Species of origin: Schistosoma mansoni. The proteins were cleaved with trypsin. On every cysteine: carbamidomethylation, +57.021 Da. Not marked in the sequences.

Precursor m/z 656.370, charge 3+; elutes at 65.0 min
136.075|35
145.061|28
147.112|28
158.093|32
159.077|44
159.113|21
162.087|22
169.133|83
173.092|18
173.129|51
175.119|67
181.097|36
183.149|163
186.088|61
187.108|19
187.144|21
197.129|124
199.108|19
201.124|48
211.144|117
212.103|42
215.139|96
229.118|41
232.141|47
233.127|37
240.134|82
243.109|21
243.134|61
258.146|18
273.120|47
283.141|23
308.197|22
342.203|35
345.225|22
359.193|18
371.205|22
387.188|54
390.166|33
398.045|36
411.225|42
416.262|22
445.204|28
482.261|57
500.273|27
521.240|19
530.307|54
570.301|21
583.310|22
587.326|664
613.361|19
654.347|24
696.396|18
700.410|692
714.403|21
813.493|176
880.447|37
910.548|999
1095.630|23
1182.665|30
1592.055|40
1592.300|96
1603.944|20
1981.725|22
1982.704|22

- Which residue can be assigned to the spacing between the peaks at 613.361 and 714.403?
  The gap equals 101.042 and corresponds to threonine (T), which has a residue mass of 101.048.

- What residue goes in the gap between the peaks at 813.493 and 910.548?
  Gap: 97.055 | Match: proline (P) | Residue mass: 97.053

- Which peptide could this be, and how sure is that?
  ASVELLTASGQPLLGNALGR
Match confidence: 0.99

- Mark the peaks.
  175.119 = y1; 232.141 = y2; 345.225 = y3; 416.262 = y4; 530.307 = y5; 587.326 = y6; 700.410 = y7; 813.493 = y8; 910.548 = y9; 1095.630 = y11; 1182.665 = y12; 159.077 = b2; 258.146 = b3; 387.188 = b4; 500.273 = b5; 613.361 = b6; 714.403 = b7; 158.093 = y1-NH3; 570.301 = y6-NH3; 240.134 = b3-H2O; 482.261 = b5-H2O; 696.396 = b7-H2O; 359.193 = a4; 145.061 = int(SG); 159.113 = int(SV-CO); 173.092 = int(TA); 183.149 = int(PL-CO); 186.088 = int(GQ); 187.108 = int(SV); 187.144 = int(LT-CO); 197.129 = int(LT-H2O); 201.124 = int(VE-CO); 211.144 = int(PL); 215.139 = int(LT); 229.118 = int(VE); 243.109 = int(GNA); 243.134 = int(EL); 273.120 = int(SGQ); 283.141 = int(GQP); 342.203 = int(VEL)

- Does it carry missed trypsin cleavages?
  Missed cleavages: none.

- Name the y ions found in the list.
  y1, y2, y3, y4, y5, y6, y7, y8, y9, y11 and y12.

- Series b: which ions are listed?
  b2, b3, b4, b5, b6 and b7.